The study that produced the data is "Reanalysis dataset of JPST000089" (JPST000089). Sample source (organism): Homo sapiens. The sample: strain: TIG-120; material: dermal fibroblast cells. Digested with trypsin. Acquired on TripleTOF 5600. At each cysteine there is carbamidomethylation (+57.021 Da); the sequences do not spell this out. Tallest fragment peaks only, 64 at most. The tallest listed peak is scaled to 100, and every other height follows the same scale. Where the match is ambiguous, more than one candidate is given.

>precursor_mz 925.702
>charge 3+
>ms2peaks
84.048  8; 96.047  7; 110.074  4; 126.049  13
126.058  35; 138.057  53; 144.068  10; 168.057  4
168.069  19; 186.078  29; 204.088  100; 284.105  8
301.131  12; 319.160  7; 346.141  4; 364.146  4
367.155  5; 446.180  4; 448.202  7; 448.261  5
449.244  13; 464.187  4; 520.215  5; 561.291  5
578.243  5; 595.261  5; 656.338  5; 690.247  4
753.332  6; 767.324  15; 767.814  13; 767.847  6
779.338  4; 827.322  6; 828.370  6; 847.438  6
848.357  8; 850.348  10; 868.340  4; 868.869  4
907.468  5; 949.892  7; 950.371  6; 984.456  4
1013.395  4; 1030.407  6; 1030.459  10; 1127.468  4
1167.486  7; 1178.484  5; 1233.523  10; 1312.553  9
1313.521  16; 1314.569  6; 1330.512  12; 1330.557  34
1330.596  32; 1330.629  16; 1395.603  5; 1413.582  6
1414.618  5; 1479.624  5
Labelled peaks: 319.160 = y3 +DGK, 448.202 = y4 +E, 595.261 = y5 +F, 753.332 = y7 +GT, 1030.459 = y9 +YN, 1167.486 = y10 +H, 301.131 = b2 +YH, 464.187 = b3 +Y, 578.243 = b4 +N, 850.348 = y8-17, 446.180 = b3-18, 138.057 = HexNAc fragment oxonium, 144.068 = HexNAc fragment oxonium, 186.078 = HexNAc-H2O oxonium, 204.088 = HexNAc oxonium, 767.324 = Y1^2, 868.869 = Y2^2, 949.892 = Y3^2, 1330.557 = Y0, 110.074 = imm H
Rank 1: YHYNGTFEDGK with an N-glycan of about 1445 Da, composition not settled
Confidence: high, 90%
Could also be: none found